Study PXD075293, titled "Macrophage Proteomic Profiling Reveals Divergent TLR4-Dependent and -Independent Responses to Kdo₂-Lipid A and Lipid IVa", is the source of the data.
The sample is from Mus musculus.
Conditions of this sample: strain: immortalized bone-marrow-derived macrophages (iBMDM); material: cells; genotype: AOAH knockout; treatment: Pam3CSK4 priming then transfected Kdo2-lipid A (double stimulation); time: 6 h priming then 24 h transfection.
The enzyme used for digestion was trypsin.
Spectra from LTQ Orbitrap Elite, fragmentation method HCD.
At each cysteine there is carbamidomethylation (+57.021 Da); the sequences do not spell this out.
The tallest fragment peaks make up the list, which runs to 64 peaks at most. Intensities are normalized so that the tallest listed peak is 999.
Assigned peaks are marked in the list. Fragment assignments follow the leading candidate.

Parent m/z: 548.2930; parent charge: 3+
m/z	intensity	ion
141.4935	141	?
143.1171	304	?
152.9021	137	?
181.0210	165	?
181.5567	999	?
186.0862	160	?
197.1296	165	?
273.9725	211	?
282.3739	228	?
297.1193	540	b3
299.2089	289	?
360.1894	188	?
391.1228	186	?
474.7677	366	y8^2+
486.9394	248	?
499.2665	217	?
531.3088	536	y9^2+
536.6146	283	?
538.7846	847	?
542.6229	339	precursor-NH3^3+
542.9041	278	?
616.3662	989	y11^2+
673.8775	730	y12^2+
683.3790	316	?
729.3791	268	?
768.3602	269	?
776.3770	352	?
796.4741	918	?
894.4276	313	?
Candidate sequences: {"[-17.0265]-QGQDGLLSVKETEKK": "90%"}
Modified residues: cyclisation to pyroglutamate on the N-terminus | Chemical formula: C70H119N19O26 | Source protein: Endoplasmic reticulum resident protein 29 (Erp29, P57759) | Location: 185-199 | Taxon: Mus musculus | Residues whose order the peaks leave open: Q1-Q3, G5-L6, S8-K15